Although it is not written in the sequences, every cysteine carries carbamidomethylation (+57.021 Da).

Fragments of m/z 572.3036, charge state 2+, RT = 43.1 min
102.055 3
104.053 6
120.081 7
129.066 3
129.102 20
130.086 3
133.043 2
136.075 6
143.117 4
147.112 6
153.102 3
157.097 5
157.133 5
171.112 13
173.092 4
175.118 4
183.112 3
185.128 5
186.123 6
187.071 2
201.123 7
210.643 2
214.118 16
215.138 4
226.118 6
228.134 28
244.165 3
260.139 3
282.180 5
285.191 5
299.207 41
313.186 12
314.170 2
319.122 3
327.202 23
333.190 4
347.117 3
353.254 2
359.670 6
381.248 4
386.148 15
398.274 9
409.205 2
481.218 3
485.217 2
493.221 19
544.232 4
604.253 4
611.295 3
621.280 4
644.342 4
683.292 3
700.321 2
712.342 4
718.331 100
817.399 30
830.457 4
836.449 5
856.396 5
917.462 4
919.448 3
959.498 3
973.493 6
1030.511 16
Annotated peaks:
  718.331 y5
  299.207 a4
  817.399 y6
  228.134 b3
  327.202 b4
  129.102 y1-H2O
  493.221 y3
  1030.511 y9
  214.118 internal-GGV
  386.148 internal-PQC
  171.112 b2
  313.186 internal-GGVV
  973.493 y8
  226.118 internal-PQ
  147.112 y1
  359.670 y5 2+
  157.097 internal-GV
  604.253 y4-NH3
  621.280 y4
  333.190 y2
  143.117 a2
  130.086 y1-NH3
  153.102 b2-H2O
  319.122 internal-CW-CO
  347.117 internal-CW
  485.217 internal-VPQC
  133.043 imm C(cam)
  409.205 y6 2+
Top candidate: LGGVVPQCWK, 99%
Mods: only the fixed ones; Calculated monoisotopic mass: 1142.5907 Da; Precursor error: +1.7 ppm; Intensity explained: 73%; Cleavages seen: 9 of 9; Residues the ladder does not order: none

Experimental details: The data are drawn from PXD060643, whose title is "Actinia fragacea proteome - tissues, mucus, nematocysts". Derived from Actinia fragacea. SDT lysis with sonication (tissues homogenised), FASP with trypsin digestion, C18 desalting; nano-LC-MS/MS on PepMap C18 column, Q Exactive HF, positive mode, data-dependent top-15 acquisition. For digestion, trypsin was used. Instrument of acquisition: Q Exactive HF.